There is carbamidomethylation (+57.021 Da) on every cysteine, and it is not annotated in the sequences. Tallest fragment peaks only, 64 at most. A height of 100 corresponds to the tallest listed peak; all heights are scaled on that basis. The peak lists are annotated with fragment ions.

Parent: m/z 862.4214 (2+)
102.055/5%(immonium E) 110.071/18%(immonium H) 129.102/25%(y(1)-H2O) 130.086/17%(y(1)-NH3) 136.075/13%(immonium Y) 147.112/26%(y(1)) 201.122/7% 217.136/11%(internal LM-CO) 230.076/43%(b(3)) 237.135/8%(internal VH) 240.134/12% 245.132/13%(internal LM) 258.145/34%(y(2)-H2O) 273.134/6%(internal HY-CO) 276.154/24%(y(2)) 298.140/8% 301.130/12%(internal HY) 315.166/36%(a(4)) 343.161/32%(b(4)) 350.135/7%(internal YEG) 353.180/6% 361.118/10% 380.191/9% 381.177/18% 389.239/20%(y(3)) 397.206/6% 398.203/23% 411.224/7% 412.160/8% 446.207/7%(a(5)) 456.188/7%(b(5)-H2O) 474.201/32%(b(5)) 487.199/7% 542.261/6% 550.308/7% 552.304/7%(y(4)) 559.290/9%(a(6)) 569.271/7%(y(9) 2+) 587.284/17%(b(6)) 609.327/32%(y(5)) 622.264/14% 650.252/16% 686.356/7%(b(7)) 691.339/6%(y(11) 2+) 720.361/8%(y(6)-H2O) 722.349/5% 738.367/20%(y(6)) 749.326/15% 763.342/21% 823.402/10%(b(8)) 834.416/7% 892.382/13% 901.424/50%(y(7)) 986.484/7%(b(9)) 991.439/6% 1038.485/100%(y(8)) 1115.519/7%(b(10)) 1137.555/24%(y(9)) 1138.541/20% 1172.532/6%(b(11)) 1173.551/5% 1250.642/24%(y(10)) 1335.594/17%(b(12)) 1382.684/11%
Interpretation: GGDLMLVHYEGYLEK (confident, 99%)
Monoisotopic mass: 1722.8287 Da | Bond coverage: 12 of 14 | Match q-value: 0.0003 | Observed mass: 1722.828 Da | Stretches of unproven order: G1-D3

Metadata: Enzymatic digestion was performed using trypsin. Which instrument? Orbitrap Fusion Lumos.